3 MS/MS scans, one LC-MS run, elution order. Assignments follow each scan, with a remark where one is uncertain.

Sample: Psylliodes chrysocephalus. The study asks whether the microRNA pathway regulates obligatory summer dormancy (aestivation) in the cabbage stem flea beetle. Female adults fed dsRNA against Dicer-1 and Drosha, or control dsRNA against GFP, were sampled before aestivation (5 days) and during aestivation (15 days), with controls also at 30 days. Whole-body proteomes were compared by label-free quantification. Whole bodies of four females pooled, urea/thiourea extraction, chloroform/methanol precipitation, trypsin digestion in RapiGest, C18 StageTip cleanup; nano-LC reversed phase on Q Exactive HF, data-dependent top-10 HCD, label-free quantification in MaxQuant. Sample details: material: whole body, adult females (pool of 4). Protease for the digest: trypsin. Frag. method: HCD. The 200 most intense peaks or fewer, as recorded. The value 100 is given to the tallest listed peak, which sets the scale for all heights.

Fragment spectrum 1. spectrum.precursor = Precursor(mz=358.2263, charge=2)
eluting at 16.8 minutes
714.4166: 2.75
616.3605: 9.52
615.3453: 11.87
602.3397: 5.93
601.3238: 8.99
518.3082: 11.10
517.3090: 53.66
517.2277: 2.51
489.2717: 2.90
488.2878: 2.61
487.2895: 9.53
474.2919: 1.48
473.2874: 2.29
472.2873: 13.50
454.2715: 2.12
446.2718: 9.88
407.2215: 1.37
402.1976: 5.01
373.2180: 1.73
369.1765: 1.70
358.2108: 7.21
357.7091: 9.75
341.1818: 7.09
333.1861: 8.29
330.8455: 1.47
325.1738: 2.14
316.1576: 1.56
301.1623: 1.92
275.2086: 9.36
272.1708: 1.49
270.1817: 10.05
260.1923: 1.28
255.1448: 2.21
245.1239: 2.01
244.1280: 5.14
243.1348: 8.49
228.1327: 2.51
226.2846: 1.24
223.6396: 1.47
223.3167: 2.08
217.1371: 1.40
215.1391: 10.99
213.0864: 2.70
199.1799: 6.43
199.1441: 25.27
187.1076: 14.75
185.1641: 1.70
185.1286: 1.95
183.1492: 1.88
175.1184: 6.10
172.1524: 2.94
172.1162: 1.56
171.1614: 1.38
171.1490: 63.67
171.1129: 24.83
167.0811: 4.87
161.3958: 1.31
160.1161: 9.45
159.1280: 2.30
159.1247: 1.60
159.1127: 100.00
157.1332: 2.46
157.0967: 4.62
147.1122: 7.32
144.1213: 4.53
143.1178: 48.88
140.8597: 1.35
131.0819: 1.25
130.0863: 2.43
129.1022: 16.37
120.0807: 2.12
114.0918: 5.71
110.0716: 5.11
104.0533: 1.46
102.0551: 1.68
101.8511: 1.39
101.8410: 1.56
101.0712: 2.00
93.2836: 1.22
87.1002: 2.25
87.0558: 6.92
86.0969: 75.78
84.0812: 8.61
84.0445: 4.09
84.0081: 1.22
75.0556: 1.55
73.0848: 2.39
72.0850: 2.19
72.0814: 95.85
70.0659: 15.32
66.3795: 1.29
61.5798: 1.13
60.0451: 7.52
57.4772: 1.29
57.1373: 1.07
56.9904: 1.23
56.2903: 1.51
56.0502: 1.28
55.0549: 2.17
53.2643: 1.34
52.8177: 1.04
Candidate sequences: none found

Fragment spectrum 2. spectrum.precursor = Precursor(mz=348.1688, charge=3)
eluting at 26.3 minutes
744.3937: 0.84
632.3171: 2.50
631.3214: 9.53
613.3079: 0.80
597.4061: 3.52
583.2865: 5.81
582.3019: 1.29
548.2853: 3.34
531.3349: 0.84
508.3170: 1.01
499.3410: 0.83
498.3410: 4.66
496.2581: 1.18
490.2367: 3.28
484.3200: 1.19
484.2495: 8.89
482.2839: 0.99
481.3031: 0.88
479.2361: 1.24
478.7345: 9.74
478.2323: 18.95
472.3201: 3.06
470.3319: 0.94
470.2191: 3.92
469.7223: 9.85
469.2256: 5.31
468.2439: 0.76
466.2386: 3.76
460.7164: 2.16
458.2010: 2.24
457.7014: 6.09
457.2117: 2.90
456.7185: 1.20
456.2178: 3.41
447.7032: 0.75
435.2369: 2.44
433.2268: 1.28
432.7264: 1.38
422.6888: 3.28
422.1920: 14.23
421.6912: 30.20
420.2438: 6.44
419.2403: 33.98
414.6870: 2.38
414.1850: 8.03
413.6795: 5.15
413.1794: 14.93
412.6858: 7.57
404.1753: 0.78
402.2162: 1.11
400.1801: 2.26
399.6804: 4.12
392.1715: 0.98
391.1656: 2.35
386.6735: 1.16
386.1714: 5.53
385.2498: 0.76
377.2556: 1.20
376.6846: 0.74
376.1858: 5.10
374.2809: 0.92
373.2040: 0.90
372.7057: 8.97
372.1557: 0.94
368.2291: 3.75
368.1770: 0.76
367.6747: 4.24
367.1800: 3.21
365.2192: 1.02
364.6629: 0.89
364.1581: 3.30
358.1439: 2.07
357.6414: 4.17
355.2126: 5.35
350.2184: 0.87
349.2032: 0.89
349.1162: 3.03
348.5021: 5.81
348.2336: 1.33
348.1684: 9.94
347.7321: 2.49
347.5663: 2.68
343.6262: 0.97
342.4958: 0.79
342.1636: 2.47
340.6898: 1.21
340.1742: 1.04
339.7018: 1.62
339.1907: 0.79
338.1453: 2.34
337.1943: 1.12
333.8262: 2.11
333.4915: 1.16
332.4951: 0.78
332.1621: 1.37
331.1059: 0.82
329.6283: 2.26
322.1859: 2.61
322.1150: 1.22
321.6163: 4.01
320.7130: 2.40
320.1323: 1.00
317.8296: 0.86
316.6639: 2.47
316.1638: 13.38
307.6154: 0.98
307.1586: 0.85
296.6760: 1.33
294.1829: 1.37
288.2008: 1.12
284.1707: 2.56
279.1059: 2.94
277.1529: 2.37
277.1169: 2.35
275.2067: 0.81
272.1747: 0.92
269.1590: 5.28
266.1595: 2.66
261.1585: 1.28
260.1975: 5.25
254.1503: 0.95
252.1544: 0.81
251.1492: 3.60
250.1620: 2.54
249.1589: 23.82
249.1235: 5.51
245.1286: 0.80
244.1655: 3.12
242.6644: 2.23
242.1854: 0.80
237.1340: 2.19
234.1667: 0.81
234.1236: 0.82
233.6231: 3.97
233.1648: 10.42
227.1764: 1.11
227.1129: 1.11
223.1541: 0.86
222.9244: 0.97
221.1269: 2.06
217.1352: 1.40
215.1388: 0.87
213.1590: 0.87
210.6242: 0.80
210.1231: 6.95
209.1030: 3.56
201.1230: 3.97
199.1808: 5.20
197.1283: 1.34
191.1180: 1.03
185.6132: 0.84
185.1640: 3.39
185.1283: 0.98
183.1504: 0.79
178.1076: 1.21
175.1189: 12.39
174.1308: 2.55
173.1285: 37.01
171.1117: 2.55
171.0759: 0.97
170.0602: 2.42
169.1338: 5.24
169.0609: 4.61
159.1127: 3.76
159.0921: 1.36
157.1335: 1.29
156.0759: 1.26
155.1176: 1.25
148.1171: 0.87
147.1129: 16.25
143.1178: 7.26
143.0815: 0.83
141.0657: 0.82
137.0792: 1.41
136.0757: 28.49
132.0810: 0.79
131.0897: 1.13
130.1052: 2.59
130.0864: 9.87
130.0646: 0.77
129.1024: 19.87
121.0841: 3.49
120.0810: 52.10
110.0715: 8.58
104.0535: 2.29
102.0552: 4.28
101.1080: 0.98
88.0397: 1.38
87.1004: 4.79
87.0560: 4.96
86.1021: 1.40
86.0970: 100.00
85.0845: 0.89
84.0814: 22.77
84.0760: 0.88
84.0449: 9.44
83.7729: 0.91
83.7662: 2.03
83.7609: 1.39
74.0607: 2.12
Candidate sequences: not identified

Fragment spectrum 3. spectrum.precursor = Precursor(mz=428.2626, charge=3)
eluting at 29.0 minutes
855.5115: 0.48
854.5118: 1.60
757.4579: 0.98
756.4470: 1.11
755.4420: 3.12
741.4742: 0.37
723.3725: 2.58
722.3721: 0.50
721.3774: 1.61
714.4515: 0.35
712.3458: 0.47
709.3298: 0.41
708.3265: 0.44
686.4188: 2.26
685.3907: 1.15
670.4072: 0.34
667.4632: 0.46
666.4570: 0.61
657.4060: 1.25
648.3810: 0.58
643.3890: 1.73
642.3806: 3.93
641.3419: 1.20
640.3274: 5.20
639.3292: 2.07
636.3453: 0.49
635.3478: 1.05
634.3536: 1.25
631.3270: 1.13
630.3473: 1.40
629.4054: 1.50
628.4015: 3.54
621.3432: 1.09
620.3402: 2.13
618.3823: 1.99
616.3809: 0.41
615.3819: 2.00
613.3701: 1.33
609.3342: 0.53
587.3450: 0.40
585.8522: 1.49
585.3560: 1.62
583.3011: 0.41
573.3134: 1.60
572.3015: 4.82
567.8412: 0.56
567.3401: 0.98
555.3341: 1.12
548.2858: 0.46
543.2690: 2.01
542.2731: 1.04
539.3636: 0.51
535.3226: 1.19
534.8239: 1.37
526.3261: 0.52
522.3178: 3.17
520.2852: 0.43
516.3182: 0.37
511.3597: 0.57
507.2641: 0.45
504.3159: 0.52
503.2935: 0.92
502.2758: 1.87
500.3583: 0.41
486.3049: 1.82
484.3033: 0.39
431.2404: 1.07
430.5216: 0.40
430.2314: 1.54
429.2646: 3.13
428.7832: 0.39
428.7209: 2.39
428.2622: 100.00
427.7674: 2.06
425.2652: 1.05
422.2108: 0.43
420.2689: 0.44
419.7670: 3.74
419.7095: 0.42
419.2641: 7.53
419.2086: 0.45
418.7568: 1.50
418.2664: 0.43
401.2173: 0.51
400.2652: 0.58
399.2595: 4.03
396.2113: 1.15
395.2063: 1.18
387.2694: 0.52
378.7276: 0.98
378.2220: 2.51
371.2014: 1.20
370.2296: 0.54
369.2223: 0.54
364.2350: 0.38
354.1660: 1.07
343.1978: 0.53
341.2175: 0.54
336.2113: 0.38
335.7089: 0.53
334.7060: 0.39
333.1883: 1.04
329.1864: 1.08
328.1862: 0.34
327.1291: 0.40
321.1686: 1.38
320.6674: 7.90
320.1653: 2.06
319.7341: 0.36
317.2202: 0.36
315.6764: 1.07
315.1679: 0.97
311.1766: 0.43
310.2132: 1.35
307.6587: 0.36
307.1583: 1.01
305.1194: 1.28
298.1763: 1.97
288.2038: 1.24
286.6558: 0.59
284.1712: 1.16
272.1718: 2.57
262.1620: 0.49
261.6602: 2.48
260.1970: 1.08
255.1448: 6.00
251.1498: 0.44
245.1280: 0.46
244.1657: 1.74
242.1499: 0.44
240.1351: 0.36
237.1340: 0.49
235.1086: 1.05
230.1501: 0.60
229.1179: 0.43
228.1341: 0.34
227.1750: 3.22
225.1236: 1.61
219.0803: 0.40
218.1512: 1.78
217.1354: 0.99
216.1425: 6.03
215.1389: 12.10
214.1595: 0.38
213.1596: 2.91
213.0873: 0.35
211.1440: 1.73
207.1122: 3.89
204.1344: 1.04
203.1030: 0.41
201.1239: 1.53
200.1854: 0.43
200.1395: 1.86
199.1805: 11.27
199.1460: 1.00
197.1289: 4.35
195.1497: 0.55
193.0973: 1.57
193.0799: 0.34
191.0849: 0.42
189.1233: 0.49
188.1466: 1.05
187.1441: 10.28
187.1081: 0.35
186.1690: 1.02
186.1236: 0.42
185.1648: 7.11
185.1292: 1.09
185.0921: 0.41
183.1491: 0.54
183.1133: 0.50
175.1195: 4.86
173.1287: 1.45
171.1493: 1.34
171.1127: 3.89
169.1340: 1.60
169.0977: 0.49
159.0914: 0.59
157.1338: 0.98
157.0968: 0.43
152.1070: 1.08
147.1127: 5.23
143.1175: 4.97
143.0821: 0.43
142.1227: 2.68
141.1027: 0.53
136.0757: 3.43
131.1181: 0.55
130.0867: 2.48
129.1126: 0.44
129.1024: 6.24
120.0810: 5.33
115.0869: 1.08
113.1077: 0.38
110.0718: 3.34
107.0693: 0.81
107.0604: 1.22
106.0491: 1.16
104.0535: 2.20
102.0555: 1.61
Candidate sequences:
1. LTTLVHSITVAK (0.98)
Bonds covered: 9 of 11
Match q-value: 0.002
Residues the ladder does not order: L1-T2, S7-I8
Fragment ions: 110.07 [immonium H], 129.10 [y_1-H2O], 130.09 [y_1-NH3], 147.11 [y_1], 187.14 [a_2], 188.15 [a_2 isotope], 197.13 [b_2-H2O], 200.14 [y_2-H2O], 201.12 [y_2-NH3], 215.14 [b_2], 218.15 [y_2], 298.18 [b_3-H2O], 317.22 [y_3], 369.22 [y_7-H2O++], 378.22 [y_7++], 378.73 [y_7++ isotope], 418.27 [y_4], 418.76 [y_8-H2O++], 428.26 [prec+++], 484.30 [y_9++], 534.82 [y_10++], 535.32 [y_10++ isotope], 618.38 [y_6], 755.44 [y_7], 756.45 [y_7 isotope], 854.51 [y_8], 855.51 [y_8 isotope]